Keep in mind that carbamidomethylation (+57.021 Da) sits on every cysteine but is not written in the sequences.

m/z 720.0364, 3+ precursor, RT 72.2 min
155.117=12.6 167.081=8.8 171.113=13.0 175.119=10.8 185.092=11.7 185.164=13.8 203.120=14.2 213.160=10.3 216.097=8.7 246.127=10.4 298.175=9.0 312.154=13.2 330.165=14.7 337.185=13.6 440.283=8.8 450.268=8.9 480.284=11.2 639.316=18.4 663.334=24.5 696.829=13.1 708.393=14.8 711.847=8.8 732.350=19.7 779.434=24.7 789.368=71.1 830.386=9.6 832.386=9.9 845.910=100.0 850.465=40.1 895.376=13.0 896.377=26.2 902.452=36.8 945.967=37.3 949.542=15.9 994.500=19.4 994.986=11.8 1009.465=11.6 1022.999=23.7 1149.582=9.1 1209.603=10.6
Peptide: IGPSILNADLSQLSEECRR
Assignment confidence: 99%
PTMs: only the fixed ones; Elemental formula: C89H152N28O32S; Mass error: +1.2 ppm; Explained intensity: 64%; Protein: Ribulose-phosphate 3-epimerase (100121800, A0A7M7J7X9); Protein's organism: Nasonia vitripennis; Measured neutral mass: 2157.087 Da; Residues the ladder does not order: L10-E16, C17-R18
Peak labels: 175.119 -> y1; 246.127 -> y3^2; 639.316 -> y10^2; 696.829 -> y11^2; 732.350 -> y12^2; 789.368 -> y13^2; 845.910 -> y14^2; 902.452 -> y15^2; 945.967 -> y16^2; 994.500 -> y17^2; 663.334 -> y17^3; 1022.999 -> y18^2; 171.113 -> b2; 337.185 -> b4-H2O; 450.268 -> b5-H2O; 167.081 -> int(PS-H2O); 185.092 -> int(PS); 216.097 -> int(SQ); 298.175 -> int(PSI); 312.154 -> int(LSE-H2O); 330.165 -> int(LSE)

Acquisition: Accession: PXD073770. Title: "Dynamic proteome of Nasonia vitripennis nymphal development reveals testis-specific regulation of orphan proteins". Taxon: Nasonia vitripennis. The proteins had been digested by trypsin. MS used: Q Exactive HF.